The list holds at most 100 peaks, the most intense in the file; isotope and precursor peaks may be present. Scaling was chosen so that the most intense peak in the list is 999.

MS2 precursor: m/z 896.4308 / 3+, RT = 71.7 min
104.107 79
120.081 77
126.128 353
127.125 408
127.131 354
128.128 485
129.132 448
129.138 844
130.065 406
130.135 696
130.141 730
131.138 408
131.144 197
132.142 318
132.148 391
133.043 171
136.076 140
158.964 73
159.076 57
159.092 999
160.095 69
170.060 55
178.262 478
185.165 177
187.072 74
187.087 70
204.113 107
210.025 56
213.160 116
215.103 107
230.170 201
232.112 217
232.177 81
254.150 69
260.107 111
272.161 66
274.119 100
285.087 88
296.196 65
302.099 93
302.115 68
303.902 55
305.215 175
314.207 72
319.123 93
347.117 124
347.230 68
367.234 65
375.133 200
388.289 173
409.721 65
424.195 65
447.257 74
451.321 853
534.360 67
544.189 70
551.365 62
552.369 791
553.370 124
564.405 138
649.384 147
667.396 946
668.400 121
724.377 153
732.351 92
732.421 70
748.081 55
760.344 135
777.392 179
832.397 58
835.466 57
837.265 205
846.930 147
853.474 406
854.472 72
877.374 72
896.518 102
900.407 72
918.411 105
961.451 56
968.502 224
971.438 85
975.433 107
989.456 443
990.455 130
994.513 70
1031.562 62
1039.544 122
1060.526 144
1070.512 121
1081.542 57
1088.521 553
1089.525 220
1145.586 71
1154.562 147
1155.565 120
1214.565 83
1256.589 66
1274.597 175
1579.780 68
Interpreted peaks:
  159.092 immonium W
  667.396 y3
  451.321 y1
  129.138 tag reporter
  552.369 y2
  130.141 tag reporter
  130.135 tag reporter
  1088.521 b11
  128.128 tag reporter
  129.132 tag reporter
  989.456 b10
  127.125 tag reporter
  131.138 tag reporter
  853.474 y4
  132.148 tag reporter
  127.131 tag reporter
  126.128 tag reporter
  132.142 tag reporter
  968.502 y5
  1089.525 b11 isotope
  232.112 C[+57.0215]V-CO internal
  375.133 C[+57.0215]VD internal
  131.144 tag reporter
  1274.597 b12
  305.215 whole tag
  133.043 immonium C(cam)
  1154.562 y7
  649.384 y3-H2O
  1060.526 a11
  136.076 immonium Y
  760.344 b7
  990.455 b10 isotope
  347.117 WC[+57.0215] internal
  553.370 y2 isotope
  1039.544 y6
  1070.512 b11-H2O
  668.400 y3 isotope
  1155.565 y7 isotope
  260.107 C[+57.0215]V internal
  215.103 VD internal
  918.411 b9
  274.119 DW-CO internal
  302.099 DAD internal
  319.123 WC[+57.0215]-CO internal
  732.351 a7
  971.438 b10-H2O
  187.072 DA internal
  854.472 y4 isotope
  900.407 b9-H2O
  160.095 immonium W isotope
  254.150 b3-H2O
  302.115 DW internal
  534.360 y2-H2O
  1256.589 b12-H2O
  272.161 b3
  159.076 GT internal
  835.466 y4-H2O
  961.451 a10
Sequence: LGTYMGHTGAVWC[+57.0215]VDADWDTK[+304.2071]
P(correct): 0.90
Formula: C113[13C]7H176N28[15N]2O36S2
Error: +8.4 ppm
Share of listed intensity explained: 77%
Bond coverage: 13 of 20
Protein: Eukaryotic translation initiation factor 3 subunit I (Eif3i, Q9QZD9)
Position in protein: 45-65

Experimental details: Biological source: Mus musculus. Digestion of the proteins employed trypsin. Setup: Orbitrap Fusion Lumos, HCD.